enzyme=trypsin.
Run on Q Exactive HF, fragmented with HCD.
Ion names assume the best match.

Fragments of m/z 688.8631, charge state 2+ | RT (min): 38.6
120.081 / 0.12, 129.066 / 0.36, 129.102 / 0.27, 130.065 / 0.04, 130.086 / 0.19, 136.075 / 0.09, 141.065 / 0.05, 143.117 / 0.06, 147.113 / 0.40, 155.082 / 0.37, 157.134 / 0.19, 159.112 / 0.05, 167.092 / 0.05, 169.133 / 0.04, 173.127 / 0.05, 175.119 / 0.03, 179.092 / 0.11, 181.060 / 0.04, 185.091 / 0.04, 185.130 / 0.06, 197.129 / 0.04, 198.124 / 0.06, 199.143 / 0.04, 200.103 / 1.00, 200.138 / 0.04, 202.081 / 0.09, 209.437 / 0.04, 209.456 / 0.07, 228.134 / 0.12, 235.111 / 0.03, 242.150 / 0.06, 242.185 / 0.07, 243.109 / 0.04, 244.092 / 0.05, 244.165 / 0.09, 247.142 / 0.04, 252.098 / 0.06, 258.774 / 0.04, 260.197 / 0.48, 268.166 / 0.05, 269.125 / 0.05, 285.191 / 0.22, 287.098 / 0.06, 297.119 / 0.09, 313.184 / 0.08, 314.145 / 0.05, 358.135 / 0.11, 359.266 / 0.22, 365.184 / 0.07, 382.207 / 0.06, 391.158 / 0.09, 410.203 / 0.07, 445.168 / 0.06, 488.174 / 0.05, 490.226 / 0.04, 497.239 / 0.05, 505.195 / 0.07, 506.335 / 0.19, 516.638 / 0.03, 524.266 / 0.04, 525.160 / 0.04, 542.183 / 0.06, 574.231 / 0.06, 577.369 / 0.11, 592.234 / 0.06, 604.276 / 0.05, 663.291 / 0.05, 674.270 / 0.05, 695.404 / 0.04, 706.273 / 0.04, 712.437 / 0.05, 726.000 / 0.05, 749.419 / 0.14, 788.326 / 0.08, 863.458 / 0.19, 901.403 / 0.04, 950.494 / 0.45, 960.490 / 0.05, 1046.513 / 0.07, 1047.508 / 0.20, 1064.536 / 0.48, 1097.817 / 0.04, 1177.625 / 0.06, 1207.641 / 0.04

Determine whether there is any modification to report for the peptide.
Yep: carbamidomethylation on D8.

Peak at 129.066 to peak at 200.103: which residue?
The gap amounts to 71.037; the matching residue is alanine (A) at residue mass 71.037.

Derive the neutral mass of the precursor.
That works out to 1375.712 Da: (m/z − 1.00728) × 2.

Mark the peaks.
200.103: b3
1064.536: y9
260.197: y2
950.494: y8
147.113: y1
129.066: b2
129.102: y1-H2O
285.191: a4
359.266: y3
1047.508: y9-NH3
157.134: internal AL-CO
506.335: y4
130.086: y1-NH3
863.458: y7
749.419: y6
228.134: internal LN
120.081: imm F
358.135: internal ND[Carbamidomethyl]A
577.369: y5
202.081: internal NS
391.158: internal D[Carbamidomethyl]AF
313.184: b4
410.203: b5-NH3
242.185: y2-H2O
287.098: internal ND[Carbamidomethyl]
185.130: internal AL
242.150: internal GAL
445.168: internal SND[Carbamidomethyl]A
1177.625: y10
244.092: internal D[Carbamidomethyl]A
488.174: internal NSND[Carbamidomethyl]
497.239: b6-NH3
490.226: internal D[Carbamidomethyl]AFV
247.142: internal FV
200.138: internal LN-CO

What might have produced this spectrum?
AGALNSND[Carbamidomethyl]AFVLK
Conf.: strong, 90%

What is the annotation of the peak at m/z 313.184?
The identity of the m/z 313.184 peak is b4: the first 4 residues (AGAL), charge 1+.

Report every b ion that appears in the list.
b2, b3 and b4.

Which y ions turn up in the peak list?
y1, y2, y3, y4, y5, y6, y7, y8, y9 and y10.

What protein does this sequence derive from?
Gelsolin (GSN, Q3SX14, Bos taurus), residues 534 to 546.